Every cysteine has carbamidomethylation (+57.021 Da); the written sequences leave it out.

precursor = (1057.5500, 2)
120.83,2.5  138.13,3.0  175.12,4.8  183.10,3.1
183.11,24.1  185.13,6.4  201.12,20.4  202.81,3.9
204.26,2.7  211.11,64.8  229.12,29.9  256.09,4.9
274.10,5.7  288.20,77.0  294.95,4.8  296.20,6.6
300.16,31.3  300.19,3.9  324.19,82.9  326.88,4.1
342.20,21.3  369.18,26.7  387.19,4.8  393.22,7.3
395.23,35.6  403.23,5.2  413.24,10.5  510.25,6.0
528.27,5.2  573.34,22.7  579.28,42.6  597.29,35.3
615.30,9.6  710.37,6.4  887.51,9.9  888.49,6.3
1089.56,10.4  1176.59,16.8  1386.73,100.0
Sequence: (+42.01)-SVIADSIPLSSDGSAVVADLR
P(correct): 90%
Chemical formula: C90H152N24O34
Monoisotopic mass: 2113.0903 Da
Error: -2.3 ppm
Cleavages seen: 13 of 20
Precursor neutral mass: 2113.085 Da
Identified fragments:
175.12	y1
185.13	internal-IA
201.12	a2
211.11	b2-H2O
229.12	b2
256.09	internal-ADS-H2O
274.10	internal-ADS
288.20	y2
300.16	internal-IAD
324.19	b3-H2O
342.20	b3
387.19	internal-IADS
395.23	b4-H2O
403.23	y3
413.24	b4
510.25	b5-H2O
528.27	b5
573.34	y5
597.29	b6-H2O
615.30	b6
710.37	b7-H2O
887.51	y9
1089.56	y11
1176.59	y12
1386.73	y14

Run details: The analysed material came from Homo sapiens. Enzymatic digestion was performed using trypsin. Fragment ions were generated by HCD.